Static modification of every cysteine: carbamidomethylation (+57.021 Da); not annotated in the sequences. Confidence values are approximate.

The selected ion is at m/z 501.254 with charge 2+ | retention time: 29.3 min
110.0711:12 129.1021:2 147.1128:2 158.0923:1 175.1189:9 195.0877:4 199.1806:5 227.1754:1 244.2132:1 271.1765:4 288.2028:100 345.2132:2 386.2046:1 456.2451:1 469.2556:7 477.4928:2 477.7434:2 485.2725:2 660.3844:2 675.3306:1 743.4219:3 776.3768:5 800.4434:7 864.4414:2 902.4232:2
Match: HGM(ox)GMVVVR
Assignment confidence: very likely, 95%
PTMs: oxidation on M3 | Share of listed intensity explained: 26% | Bonds covered: 4 of 8 | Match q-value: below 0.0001 | Protein match: Malate dehydrogenase, putative (EHI_092450, C4LV07) | Location: 111-119
Matched peaks: 110.0711 (imm H); 158.0923 (y1-NH3); 175.1189 (y1); 195.0877 (b2); 469.2556 (prec-CH4SO^2+); 660.3844 (y6); 743.4219 (y7-CH4SO); 800.4434 (y8-CH4SO); 864.4414 (y8)

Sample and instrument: Origin (species): Entamoeba histolytica HM-1:IMSS. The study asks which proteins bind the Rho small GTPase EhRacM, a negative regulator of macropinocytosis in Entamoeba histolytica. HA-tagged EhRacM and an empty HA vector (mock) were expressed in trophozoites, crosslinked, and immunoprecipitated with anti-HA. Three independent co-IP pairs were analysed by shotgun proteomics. Sample details: strain: HM-1:IMSS; material: trophozoites; genotype: empty vector (pEhEx-HA mock); treatment: DSP crosslinking; medium: BIS medium; extract: anti-HA co-immunoprecipitation eluate. The digesting enzyme was trypsin. The instrument used was Orbitrap Fusion Lumos.